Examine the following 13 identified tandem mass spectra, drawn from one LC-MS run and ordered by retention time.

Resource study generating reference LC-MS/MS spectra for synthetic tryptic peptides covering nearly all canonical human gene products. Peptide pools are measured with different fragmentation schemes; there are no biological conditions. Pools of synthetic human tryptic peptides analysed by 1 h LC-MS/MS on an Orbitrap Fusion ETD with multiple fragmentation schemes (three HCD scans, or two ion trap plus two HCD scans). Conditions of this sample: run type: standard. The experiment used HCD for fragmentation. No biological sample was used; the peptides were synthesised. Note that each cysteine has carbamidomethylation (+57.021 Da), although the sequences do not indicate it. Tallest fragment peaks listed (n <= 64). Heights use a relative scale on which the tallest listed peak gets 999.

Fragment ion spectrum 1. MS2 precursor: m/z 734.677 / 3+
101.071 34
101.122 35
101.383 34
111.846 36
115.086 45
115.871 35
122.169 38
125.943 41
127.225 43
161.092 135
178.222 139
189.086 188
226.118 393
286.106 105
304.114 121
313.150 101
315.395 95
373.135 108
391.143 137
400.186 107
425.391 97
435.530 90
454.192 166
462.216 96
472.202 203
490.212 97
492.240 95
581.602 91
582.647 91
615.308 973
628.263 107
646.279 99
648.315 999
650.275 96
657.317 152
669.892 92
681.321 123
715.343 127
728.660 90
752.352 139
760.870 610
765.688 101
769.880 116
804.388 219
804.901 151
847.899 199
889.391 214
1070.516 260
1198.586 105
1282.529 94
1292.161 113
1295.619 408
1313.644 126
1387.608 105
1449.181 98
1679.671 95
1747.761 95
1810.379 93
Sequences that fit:
* TSDSVSSPQPGASDTAVPEQNK, probability 90%
PTMs: none
Molecular formula: C89H144N26O39
Backbone bonds with an ion: 7 of 21
Measured neutral mass: 2201.009 Da
Labelled peaks:
m/z 615.308: y5
m/z 1313.644: y13
m/z 657.317: y13(2+)
m/z 769.880: y15(2+) +PQ
m/z 189.086: b2 +TS
m/z 304.114: b3 +D
m/z 391.143: b4 +S
m/z 490.212: b5 +V
m/z 889.391: b9
m/z 492.240: y9-18(2+)
m/z 1070.516: y10-18
m/z 1198.586: y12-18
m/z 1295.619: y13-18
m/z 648.315: y13-18(2+)
m/z 760.870: y15-18(2+)
m/z 804.388: y16-18(2+)
m/z 847.899: y17-18(2+)
m/z 286.106: b3-18
m/z 373.135: b4-18
m/z 472.202: b5-18
m/z 646.279: b7-18
m/z 161.092: a2
m/z 462.216: a5
m/z 728.660: prec-18(3+)
m/z 226.118: int PQ
m/z 313.150: int SPQ
m/z 101.071: immonium Q

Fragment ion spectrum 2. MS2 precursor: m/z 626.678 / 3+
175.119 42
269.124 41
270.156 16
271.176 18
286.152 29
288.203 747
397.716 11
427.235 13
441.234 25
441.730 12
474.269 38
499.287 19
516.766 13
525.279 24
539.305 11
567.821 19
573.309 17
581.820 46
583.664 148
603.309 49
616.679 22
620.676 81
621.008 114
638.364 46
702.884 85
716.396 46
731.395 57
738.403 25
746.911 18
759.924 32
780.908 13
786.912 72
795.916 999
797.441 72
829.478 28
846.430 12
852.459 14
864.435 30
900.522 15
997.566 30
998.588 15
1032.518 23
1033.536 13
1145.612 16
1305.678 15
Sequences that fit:
* ERPRPASSPALLEADLR, probability 99%
PTMs: none
Molecular formula: C80H136N26O26
Backbone bonds with an ion: 13 of 16
Measured neutral mass: 1877.012 Da
Labelled peaks:
m/z 175.119: y1 +R
m/z 288.203: y2 +L
m/z 474.269: y4 +AD
m/z 603.309: y5 +E
m/z 716.396: y6 +L
m/z 829.478: y7 +L
m/z 900.522: y8 +A
m/z 997.566: y9 +P
m/z 499.287: y9(2+)
m/z 583.664: y16(3+)
m/z 286.152: b2 +ER
m/z 539.305: b4 +PR
m/z 270.156: b4(2+)
m/z 397.716: b7(2+) +PAS
m/z 441.234: b8(2+) +S
m/z 525.279: b10(2+) +PA
m/z 581.820: b11(2+) +L
m/z 638.364: b12(2+) +L
m/z 702.884: b13(2+) +E
m/z 738.403: b14(2+) +A
m/z 795.916: b15(2+) +D
m/z 852.459: b16(2+) +L
m/z 271.176: y2-17
m/z 269.124: b2-17
m/z 864.435: b8-17
m/z 1032.518: b10-17
m/z 516.766: b10-17(2+)
m/z 1145.612: b11-17
m/z 573.309: b11-17(2+)
m/z 786.912: b15-18(2+)
m/z 620.676: prec-18(3+)
m/z 621.008: prec-17(3+)

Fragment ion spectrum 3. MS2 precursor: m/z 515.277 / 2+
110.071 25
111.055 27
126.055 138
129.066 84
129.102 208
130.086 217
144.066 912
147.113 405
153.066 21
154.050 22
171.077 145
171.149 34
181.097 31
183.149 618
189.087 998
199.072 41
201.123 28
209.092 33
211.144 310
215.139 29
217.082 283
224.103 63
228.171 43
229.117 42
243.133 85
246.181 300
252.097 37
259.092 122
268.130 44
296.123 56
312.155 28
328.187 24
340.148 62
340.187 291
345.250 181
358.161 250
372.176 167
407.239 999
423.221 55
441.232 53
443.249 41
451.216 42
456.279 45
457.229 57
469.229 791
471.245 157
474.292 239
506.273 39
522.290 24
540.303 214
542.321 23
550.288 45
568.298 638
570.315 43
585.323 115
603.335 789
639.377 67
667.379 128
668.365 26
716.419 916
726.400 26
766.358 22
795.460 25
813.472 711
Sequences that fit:
* DTPLEEVVK, probability 99%
PTMs: none
Molecular formula: C45H76N10O17
Backbone bonds with an ion: 7 of 8
Measured neutral mass: 1028.539 Da
Labelled peaks:
m/z 147.113: y1 +K
m/z 246.181: y2 +V
m/z 345.250: y3 +V
m/z 474.292: y4 +E
m/z 603.335: y5 +E
m/z 716.419: y6 +L
m/z 813.472: y7 +P
m/z 407.239: y7(2+)
m/z 217.082: b2 +DT
m/z 129.102: y1-18
m/z 130.086: y1-17
m/z 228.171: y2-18
m/z 456.279: y4-18
m/z 585.323: y5-18
m/z 795.460: y7-18
m/z 199.072: b2-18
m/z 296.123: b3-18
m/z 766.358: b7-18
m/z 189.087: a2
m/z 506.273: prec-18(2+)
m/z 183.149: int PL-28
m/z 201.123: int EV-28
m/z 211.144: int PL
m/z 215.139: int LE-28
m/z 229.117: int EV
m/z 243.133: int LE
m/z 259.092: int EE
m/z 328.187: int EVV
m/z 340.148: int EEV-18
m/z 340.187: int PLE
m/z 358.161: int EEV
m/z 372.176: int LEE
m/z 441.232: int TPLE
m/z 457.229: int EEVV
m/z 469.229: int PLEE
m/z 471.245: int LEEV
m/z 568.298: int PLEEV

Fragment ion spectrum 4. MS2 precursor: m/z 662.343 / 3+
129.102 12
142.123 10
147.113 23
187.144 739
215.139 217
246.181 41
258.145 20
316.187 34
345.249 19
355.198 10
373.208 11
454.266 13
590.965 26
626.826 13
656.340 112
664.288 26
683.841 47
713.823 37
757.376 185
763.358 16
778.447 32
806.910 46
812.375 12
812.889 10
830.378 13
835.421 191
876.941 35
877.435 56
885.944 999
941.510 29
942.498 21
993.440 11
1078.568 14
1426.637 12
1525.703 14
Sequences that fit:
* TITGVFNSSHYGYNVVVK, probability 99%
PTMs: none
Molecular formula: C91H137N23O27
Backbone bonds with an ion: 12 of 17
Measured neutral mass: 1984.007 Da
Labelled peaks:
m/z 147.113: y1 +K
m/z 246.181: y2 +V
m/z 345.249: y3 +V
m/z 778.447: y7
m/z 941.510: y8 +Y
m/z 1078.568: y9 +H
m/z 626.826: y11(2+) +SS
m/z 683.841: y12(2+) +N
m/z 757.376: y13(2+) +F
m/z 806.910: y14(2+) +V
m/z 835.421: y15(2+) +G
m/z 885.944: y16(2+) +T
m/z 590.965: y16(3+)
m/z 215.139: b2 +TI
m/z 316.187: b3 +T
m/z 373.208: b4 +G
m/z 129.102: y1-18
m/z 876.941: y16-18(2+)
m/z 877.435: y16-17(2+)
m/z 355.198: b4-18
m/z 454.266: b5-18
m/z 812.375: b15-17(2+)
m/z 187.144: a2
m/z 656.340: prec-18(3+)
m/z 258.145: int TGV

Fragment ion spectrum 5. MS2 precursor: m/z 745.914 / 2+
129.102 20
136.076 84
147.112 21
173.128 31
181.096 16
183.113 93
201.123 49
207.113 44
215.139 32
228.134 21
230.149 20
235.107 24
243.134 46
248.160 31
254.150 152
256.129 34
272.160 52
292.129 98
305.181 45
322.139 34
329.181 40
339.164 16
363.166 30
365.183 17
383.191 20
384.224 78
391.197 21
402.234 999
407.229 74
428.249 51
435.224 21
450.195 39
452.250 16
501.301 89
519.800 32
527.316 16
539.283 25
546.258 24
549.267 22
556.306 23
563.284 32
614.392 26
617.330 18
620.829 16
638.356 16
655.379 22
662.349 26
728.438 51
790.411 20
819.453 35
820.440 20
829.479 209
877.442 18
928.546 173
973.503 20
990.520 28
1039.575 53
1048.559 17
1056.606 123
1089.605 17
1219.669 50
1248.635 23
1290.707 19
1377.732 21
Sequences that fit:
* LSAYQVTNLVPGTK, probability 99%
PTMs: none
Molecular formula: C67H111N17O21
Backbone bonds with an ion: 13 of 13
Measured neutral mass: 1489.813 Da
Labelled peaks:
m/z 147.112: y1 +K
m/z 248.160: y2 +T
m/z 305.181: y3 +G
m/z 402.234: y4 +P
m/z 501.301: y5 +V
m/z 614.392: y6 +L
m/z 728.438: y7 +N
m/z 829.479: y8 +T
m/z 928.546: y9 +V
m/z 1056.606: y10 +Q
m/z 1219.669: y11 +Y
m/z 1290.707: y12 +A
m/z 1377.732: y13 +S
m/z 201.123: b2 +LS
m/z 272.160: b3 +A
m/z 435.224: b4 +Y
m/z 563.284: b5 +Q
m/z 662.349: b6 +V
m/z 877.442: b8 +TN
m/z 990.520: b9 +L
m/z 1089.605: b10 +V
m/z 129.102: y1-18
m/z 230.149: y2-18
m/z 384.224: y4-18
m/z 1039.575: y10-17
m/z 519.800: y10-18(2+)
m/z 183.113: b2-18
m/z 254.150: b3-18
m/z 546.258: b5-17
m/z 973.503: b9-17
m/z 173.128: a2
m/z 407.229: a4
m/z 207.113: int AY-28
m/z 228.134: int QV
m/z 235.107: int AY
m/z 256.129: int PGT
m/z 292.129: int YQ
m/z 322.139: int SAY
m/z 329.181: int QVT
m/z 363.166: int AYQ
m/z 391.197: int YQV
m/z 428.249: int VTNL
m/z 450.195: int SAYQ
m/z 136.076: immonium Y

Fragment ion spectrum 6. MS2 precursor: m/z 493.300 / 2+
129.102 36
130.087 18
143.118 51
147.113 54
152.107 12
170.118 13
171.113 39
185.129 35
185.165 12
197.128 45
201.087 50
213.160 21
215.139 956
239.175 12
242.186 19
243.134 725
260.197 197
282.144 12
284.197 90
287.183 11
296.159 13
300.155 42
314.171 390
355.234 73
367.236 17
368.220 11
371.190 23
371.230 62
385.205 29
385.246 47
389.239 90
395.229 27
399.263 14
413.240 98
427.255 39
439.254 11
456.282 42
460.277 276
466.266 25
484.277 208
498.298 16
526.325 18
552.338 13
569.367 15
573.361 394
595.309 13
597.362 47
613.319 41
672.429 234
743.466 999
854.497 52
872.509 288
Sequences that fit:
* LEAVIAELK, probability 99%
PTMs: none
Molecular formula: C45H80N10O14
Backbone bonds with an ion: 8 of 8
Measured neutral mass: 984.585 Da
Labelled peaks:
m/z 147.113: y1 +K
m/z 260.197: y2 +L
m/z 389.239: y3 +E
m/z 460.277: y4 +A
m/z 573.361: y5 +I
m/z 287.183: y5(2+)
m/z 672.429: y6 +V
m/z 743.466: y7 +A
m/z 872.509: y8 +E
m/z 243.134: b2 +LE
m/z 314.171: b3 +A
m/z 413.240: b4 +V
m/z 526.325: b5 +I
m/z 597.362: b6 +A
m/z 129.102: y1-18
m/z 130.087: y1-17
m/z 242.186: y2-18
m/z 371.230: y3-18
m/z 854.497: y8-18
m/z 296.159: b3-18
m/z 395.229: b4-18
m/z 215.139: a2
m/z 385.246: a4
m/z 569.367: a6
m/z 143.118: int AV-28
m/z 171.113: int AV
m/z 185.129: int IA
m/z 185.165: int VI-28
m/z 201.087: int EA
m/z 213.160: int VI
m/z 282.144: int EAV-18
m/z 284.197: int AVI
m/z 300.155: int EAV
m/z 355.234: int AVIA
m/z 427.255: int IAEL

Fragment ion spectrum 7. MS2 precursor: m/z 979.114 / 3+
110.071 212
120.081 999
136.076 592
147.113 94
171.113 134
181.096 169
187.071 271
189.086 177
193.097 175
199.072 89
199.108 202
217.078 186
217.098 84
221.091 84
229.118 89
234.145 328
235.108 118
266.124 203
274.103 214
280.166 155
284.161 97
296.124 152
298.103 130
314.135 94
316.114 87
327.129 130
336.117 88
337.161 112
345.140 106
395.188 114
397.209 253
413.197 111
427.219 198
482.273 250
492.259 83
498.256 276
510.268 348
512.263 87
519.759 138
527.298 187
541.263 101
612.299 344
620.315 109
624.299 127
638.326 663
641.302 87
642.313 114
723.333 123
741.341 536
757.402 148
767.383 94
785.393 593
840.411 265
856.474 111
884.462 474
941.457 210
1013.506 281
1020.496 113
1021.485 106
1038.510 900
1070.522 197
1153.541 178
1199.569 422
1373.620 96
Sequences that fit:
* TSLAHQFVEGEFSEGYDPTVENTYSK, probability 99%
PTMs: none
Molecular formula: C130H187N31O47
Backbone bonds with an ion: 19 of 25
Measured neutral mass: 2934.320 Da
Labelled peaks:
m/z 147.113: y1 +K
m/z 234.145: y2 +S
m/z 397.209: y3 +Y
m/z 199.108: y3(2+)
m/z 498.256: y4 +T
m/z 612.299: y5 +N
m/z 741.341: y6 +E
m/z 840.411: y7 +V
m/z 941.457: y8 +T
m/z 1038.510: y9 +P
m/z 519.759: y9(2+)
m/z 1153.541: y10 +D
m/z 1373.620: y12 +GY
m/z 189.086: b2 +TS
m/z 510.268: b5 +LAH
m/z 638.326: b6 +Q
m/z 785.393: b7 +F
m/z 884.462: b8 +V
m/z 1013.506: b9 +E
m/z 1070.522: b10 +G
m/z 1199.569: b11 +E
m/z 723.333: y6-18
m/z 1020.496: y9-18
m/z 1021.485: y9-17
m/z 284.161: b3-18
m/z 492.259: b5-18
m/z 620.315: b6-18
m/z 767.383: b7-18
m/z 482.273: a5
m/z 757.402: a7
m/z 187.071: int EG
m/z 193.097: int GY-28
m/z 217.098: int FS-18
m/z 221.091: int GY
m/z 229.118: int VE
m/z 235.108: int FS
m/z 266.124: int HQ
m/z 274.103: int SEG
m/z 296.124: int DPT-18
m/z 298.103: int EGE-18
m/z 314.135: int DPT
m/z 316.114: int EGE
m/z 327.129: int ENT-18
m/z 336.117: int GYD
m/z 337.161: int AHQ
m/z 345.140: int ENT
m/z 427.219: int PTVE
m/z 512.263: int HQFV
m/z 541.263: int PTVEN
m/z 642.313: int PTVENT
m/z 110.071: immonium H
m/z 120.081: immonium F
m/z 136.076: immonium Y

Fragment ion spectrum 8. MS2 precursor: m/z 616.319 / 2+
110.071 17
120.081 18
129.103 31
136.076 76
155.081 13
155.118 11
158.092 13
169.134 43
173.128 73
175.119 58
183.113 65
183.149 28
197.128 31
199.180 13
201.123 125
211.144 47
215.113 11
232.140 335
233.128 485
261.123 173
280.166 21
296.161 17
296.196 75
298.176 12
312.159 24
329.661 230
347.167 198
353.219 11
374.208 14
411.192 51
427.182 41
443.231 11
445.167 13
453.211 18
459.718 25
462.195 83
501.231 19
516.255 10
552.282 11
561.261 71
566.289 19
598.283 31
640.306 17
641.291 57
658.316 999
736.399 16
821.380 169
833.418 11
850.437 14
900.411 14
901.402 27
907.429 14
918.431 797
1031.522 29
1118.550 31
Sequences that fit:
* LSLPYPVDDGR, probability 99%
PTMs: none
Molecular formula: C55H86N14O18
Backbone bonds with an ion: 10 of 10
Measured neutral mass: 1230.623 Da
Labelled peaks:
m/z 175.119: y1 +R
m/z 232.140: y2 +G
m/z 347.167: y3 +D
m/z 462.195: y4 +D
m/z 561.261: y5 +V
m/z 658.316: y6 +P
m/z 329.661: y6(2+)
m/z 821.380: y7 +Y
m/z 411.192: y7(2+)
m/z 918.431: y8 +P
m/z 459.718: y8(2+)
m/z 1031.522: y9 +L
m/z 1118.550: y10 +S
m/z 201.123: b2 +LS
m/z 158.092: y1-17
m/z 215.113: y2-17
m/z 445.167: y4-17
m/z 640.306: y6-18
m/z 641.291: y6-17
m/z 901.402: y8-17
m/z 183.113: b2-18
m/z 296.196: b3-18
m/z 173.128: a2
m/z 169.134: int PV-28
m/z 183.149: int LP-28
m/z 197.128: int PV
m/z 211.144: int LP
m/z 233.128: int PY-28
m/z 261.123: int PY
m/z 280.166: int SLP-18
m/z 298.176: int SLP
m/z 374.208: int LPY
m/z 427.182: int PVDD
m/z 136.076: immonium Y

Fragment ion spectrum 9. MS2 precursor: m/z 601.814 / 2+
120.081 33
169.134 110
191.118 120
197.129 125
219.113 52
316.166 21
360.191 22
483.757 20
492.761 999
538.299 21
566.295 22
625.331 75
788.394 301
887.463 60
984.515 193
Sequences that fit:
* AFPVYSSYLR, probability 99%
PTMs: none
Molecular formula: C58H83N13O15
Backbone bonds with an ion: 6 of 9
Measured neutral mass: 1201.613 Da
Labelled peaks:
m/z 538.299: y4
m/z 625.331: y5 +S
m/z 788.394: y6 +Y
m/z 887.463: y7 +V
m/z 984.515: y8 +P
m/z 492.761: y8(2+)
m/z 566.295: y9(2+) +F
m/z 219.113: b2 +AF
m/z 316.166: b3 +P
m/z 483.757: y8-18(2+)
m/z 191.118: a2
m/z 169.134: int PV-28
m/z 197.129: int PV
m/z 360.191: int PVY
m/z 120.081: immonium F

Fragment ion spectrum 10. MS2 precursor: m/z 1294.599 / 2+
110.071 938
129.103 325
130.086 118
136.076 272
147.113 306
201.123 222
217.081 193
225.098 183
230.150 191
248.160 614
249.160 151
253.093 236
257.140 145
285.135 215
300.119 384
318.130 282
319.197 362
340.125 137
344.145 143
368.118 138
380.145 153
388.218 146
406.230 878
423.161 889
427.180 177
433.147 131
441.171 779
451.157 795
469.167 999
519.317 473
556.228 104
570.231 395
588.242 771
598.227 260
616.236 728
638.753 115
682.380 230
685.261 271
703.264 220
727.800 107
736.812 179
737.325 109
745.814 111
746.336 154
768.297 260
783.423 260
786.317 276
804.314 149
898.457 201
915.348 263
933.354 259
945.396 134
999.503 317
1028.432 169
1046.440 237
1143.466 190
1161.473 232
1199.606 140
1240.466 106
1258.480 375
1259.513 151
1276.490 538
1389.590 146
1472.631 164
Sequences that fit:
* ESDHFSTELDDITVTDTYLSATK, probability 99%
PTMs: none
Molecular formula: C111H170N26O45
Backbone bonds with an ion: 20 of 22
Measured neutral mass: 2587.183 Da
Labelled peaks:
m/z 147.113: y1 +K
m/z 248.160: y2 +T
m/z 319.197: y3 +A
m/z 406.230: y4 +S
m/z 519.317: y5 +L
m/z 682.380: y6 +Y
m/z 783.423: y7 +T
m/z 898.457: y8 +D
m/z 999.503: y9 +T
m/z 1199.606: y11 +TV
m/z 217.081: b2 +ES
m/z 469.167: b4 +DH
m/z 616.236: b5 +F
m/z 703.264: b6 +S
m/z 804.314: b7 +T
m/z 933.354: b8 +E
m/z 1046.440: b9 +L
m/z 1161.473: b10 +D
m/z 1276.490: b11 +D
m/z 638.753: b11(2+)
m/z 1389.590: b12 +I
m/z 745.814: b13(2+) +T
m/z 129.103: y1-18
m/z 130.086: y1-17
m/z 230.150: y2-18
m/z 388.218: y4-18
m/z 451.157: b4-18
m/z 598.227: b5-18
m/z 685.261: b6-18
m/z 786.317: b7-18
m/z 915.348: b8-18
m/z 1028.432: b9-18
m/z 1143.466: b10-18
m/z 1258.480: b11-18
m/z 1472.631: b13-18
m/z 736.812: b13-18(2+)
m/z 441.171: a4
m/z 588.242: a5
m/z 201.123: int TV
m/z 225.098: int DH-28
m/z 253.093: int DH
m/z 257.140: int HF-28
m/z 285.135: int HF
m/z 300.119: int STE-18
m/z 318.130: int STE
m/z 340.125: int SDH
m/z 344.145: int LDD
m/z 380.145: int DTY
m/z 110.071: immonium H
m/z 136.076: immonium Y

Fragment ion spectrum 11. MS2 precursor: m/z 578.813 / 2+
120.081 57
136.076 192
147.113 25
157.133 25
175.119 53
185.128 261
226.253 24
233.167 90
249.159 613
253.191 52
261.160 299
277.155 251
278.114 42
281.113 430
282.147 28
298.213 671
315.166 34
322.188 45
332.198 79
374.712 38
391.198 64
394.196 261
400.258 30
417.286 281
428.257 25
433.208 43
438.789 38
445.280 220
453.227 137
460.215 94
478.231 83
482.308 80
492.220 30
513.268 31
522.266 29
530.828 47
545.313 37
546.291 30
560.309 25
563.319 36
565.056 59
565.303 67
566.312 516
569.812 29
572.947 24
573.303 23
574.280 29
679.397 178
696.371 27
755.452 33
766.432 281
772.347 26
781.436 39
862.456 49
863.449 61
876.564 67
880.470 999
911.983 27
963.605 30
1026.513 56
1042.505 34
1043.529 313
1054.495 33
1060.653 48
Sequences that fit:
* IYNSILMFR, probability 99%
PTMs: none
Molecular formula: C54H85N13O13S
Backbone bonds with an ion: 8 of 8
Measured neutral mass: 1155.611 Da
Labelled peaks:
m/z 175.119: y1 +R
m/z 322.188: y2 +F
m/z 453.227: y3 +M
m/z 566.312: y4 +L
m/z 679.397: y5 +I
m/z 766.432: y6 +S
m/z 880.470: y7 +N
m/z 1043.529: y8 +Y
m/z 522.266: y8(2+)
m/z 277.155: b2 +IY
m/z 391.198: b3 +N
m/z 478.231: b4 +S
m/z 374.712: y6-18(2+)
m/z 862.456: y7-18
m/z 863.449: y7-17
m/z 1026.513: y8-17
m/z 513.268: y8-18(2+)
m/z 460.215: b4-18
m/z 573.303: b5-18
m/z 574.280: b5-17
m/z 249.159: a2
m/z 569.812: prec-18(2+)
m/z 278.114: int YN
m/z 315.166: int NSI
m/z 120.081: immonium F
m/z 136.076: immonium Y

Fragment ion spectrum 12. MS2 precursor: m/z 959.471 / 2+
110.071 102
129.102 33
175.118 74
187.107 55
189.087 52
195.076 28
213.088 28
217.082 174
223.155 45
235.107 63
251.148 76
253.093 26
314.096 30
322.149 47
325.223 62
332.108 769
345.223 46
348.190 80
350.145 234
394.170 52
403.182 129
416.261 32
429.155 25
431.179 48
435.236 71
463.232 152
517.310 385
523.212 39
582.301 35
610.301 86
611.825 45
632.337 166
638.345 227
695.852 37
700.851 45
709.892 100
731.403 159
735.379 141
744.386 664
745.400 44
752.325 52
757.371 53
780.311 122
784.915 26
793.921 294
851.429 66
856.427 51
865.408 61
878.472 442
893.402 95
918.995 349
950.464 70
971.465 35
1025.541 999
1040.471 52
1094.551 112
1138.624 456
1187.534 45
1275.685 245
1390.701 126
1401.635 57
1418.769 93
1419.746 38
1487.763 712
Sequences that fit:
* SEDVPDHLFFVDTAGLR, probability 99%
PTMs: none
Molecular formula: C86H128N22O28
Backbone bonds with an ion: 14 of 16
Measured neutral mass: 1916.927 Da
Labelled peaks:
m/z 175.118: y1 +R
m/z 345.223: y3 +GL
m/z 416.261: y4 +A
m/z 517.310: y5 +T
m/z 632.337: y6 +D
m/z 731.403: y7 +V
m/z 878.472: y8 +F
m/z 1025.541: y9 +F
m/z 1138.624: y10 +L
m/z 1275.685: y11 +H
m/z 638.345: y11(2+)
m/z 1390.701: y12 +D
m/z 695.852: y12(2+)
m/z 1487.763: y13 +P
m/z 744.386: y13(2+)
m/z 793.921: y14(2+) +V
m/z 851.429: y15(2+) +D
m/z 217.082: b2 +SE
m/z 332.108: b3 +D
m/z 431.179: b4 +V
m/z 780.311: b7 +PDH
m/z 893.402: b8 +L
m/z 1040.471: b9 +F
m/z 1187.534: b10 +F
m/z 1401.635: b12 +VD
m/z 735.379: y13-18(2+)
m/z 784.915: y14-18(2+)
m/z 314.096: b3-18
m/z 189.087: a2
m/z 403.182: a4
m/z 752.325: a7
m/z 865.408: a8
m/z 950.464: prec-18(2+)
m/z 213.088: int PD
m/z 223.155: int HL-28
m/z 251.148: int HL
m/z 253.093: int DH
m/z 350.145: int PDH
m/z 463.232: int PDHL
m/z 610.301: int PDHLF
m/z 757.371: int PDHLFF
m/z 110.071: immonium H

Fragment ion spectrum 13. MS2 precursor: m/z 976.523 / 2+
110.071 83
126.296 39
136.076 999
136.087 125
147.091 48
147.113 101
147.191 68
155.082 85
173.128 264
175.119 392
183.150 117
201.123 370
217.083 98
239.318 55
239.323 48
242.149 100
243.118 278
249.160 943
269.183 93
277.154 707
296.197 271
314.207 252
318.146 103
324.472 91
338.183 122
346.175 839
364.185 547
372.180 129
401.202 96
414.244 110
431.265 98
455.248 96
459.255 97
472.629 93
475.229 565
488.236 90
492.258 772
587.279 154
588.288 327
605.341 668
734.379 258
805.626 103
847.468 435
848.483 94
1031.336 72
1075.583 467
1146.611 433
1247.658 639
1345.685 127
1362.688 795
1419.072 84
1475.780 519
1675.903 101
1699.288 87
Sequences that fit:
* YLSLLDTAVELELPGYR, probability 99%
PTMs: none
Molecular formula: C90H142N20O28
Backbone bonds with an ion: 13 of 16
Measured neutral mass: 1951.031 Da
Labelled peaks:
m/z 175.119: y1 +R
m/z 338.183: y2 +Y
m/z 492.258: y4 +PG
m/z 605.341: y5 +L
m/z 734.379: y6 +E
m/z 847.468: y7 +L
m/z 1075.583: y9 +VE
m/z 1146.611: y10 +A
m/z 1247.658: y11 +T
m/z 1362.688: y12 +D
m/z 1475.780: y13 +L
m/z 1675.903: y15 +SL
m/z 277.154: b2 +YL
m/z 364.185: b3 +S
m/z 475.229: y4-17
m/z 1345.685: y12-17
m/z 346.175: b3-18
m/z 459.255: b4-18
m/z 249.160: a2
m/z 155.082: int PG
m/z 173.128: int LS-28
m/z 201.123: int LS
m/z 217.083: int DT
m/z 296.197: int LSL-18
m/z 314.207: int LSL
m/z 318.146: int PGY
m/z 372.180: int ELE
m/z 401.202: int LDTA
m/z 136.076: immonium Y